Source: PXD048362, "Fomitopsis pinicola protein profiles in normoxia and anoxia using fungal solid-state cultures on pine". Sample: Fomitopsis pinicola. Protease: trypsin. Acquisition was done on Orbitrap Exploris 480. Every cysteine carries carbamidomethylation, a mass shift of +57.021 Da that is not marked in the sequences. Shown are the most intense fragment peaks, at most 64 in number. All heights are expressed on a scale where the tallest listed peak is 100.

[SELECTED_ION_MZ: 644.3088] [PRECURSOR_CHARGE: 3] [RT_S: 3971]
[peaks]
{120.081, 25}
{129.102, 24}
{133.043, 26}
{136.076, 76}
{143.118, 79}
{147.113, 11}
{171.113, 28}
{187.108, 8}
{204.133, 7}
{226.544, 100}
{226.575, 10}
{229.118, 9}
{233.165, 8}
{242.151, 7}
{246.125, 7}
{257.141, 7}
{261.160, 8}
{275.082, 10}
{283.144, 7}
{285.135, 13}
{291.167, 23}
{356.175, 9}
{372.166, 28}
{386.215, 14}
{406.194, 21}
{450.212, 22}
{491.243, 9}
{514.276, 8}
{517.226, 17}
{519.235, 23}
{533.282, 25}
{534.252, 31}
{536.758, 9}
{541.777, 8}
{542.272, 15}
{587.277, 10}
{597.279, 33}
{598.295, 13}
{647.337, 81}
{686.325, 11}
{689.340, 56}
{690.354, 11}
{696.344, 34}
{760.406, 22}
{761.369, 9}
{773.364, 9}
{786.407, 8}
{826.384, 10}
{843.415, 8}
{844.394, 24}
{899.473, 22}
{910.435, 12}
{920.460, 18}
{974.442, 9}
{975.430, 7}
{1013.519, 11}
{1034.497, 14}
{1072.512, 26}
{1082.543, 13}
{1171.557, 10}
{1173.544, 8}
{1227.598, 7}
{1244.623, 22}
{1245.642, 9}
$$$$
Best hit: YTGHNLSALDVYFAM[Oxidation]GR
P(correct): 0.99
Elemental formula: C86H127N23O26S | Calculated mass: 1929.9043 Da | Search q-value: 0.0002 | Residues whose order the peaks leave open: Y1-L6, A14-R17
Identified fragments: 450.212 = y(4); 597.279 = y(5); 974.442 = y(8); 686.325 = b(6); 773.364 = b(7); 844.394 = b(8); 1072.512 = b(10); 536.758 = b(10)(2+); 1171.557 = b(11); 386.215 = y(4)-CH4SO; 533.282 = y(5)-CH4SO; 696.344 = y(6)-CH4SO; 372.166 = y(6)-NH3(2+); 910.435 = y(8)-CH4SO; 1227.598 = y(11)-H2O; 826.384 = b(8)-H2O; 120.081 = immonium F; 136.076 = immonium Y